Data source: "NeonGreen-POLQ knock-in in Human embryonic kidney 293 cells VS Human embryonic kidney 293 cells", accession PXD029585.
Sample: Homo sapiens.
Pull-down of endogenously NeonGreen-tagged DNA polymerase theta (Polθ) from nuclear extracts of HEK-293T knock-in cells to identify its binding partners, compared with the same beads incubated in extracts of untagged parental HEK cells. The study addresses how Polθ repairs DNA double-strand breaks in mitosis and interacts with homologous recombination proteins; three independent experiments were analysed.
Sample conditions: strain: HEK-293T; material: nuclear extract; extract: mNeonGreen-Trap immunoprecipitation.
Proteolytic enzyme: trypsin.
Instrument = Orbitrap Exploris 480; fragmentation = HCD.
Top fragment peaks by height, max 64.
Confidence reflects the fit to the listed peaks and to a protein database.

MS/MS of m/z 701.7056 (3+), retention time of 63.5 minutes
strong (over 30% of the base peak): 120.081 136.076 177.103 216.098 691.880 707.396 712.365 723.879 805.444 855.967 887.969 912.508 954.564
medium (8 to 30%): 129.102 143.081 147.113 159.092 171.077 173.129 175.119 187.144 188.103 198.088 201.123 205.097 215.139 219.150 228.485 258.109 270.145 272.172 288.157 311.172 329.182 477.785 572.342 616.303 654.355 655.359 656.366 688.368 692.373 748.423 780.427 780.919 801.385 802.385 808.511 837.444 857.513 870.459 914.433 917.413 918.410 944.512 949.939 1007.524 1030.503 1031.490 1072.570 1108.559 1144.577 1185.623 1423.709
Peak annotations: imm(Y) (136.08) | y1 (175.12) | a2 (188.10) | b2-H2O (198.09) | b2 (216.10) | y2 (272.17) | b3-H2O (311.17) | b3 (329.18) | y12-CH4SO^2 (656.37) | y12^2 (688.37) | y13-CH4SO^2 (691.88) | y13^2 (723.88) | y14-CH4SO^2 (748.42) | y14^2 (780.43) | y15-CH4SO^2 (805.44) | y15^2 (837.44) | y16-CH4SO^2 (855.97) | y16^2 (887.97) | y17-CH4SO^2 (912.51) | y17^2 (944.51) | y10 (1072.57)
Best candidate: NTLTNIAM[Oxidation]RPGLEGYALPR (confidence 0.99)
Chemical formula: C91H151N27O28S; Monoisotopic mass: 2102.0943 Da; Precursor error: +0.3 ppm; Intensity explained: 40%; Bonds covered: 9 of 18; Species: Homo sapiens; Precursor neutral mass: 2102.095 Da; Stretches of unproven order: N1-T2, M8-R9, P10-L17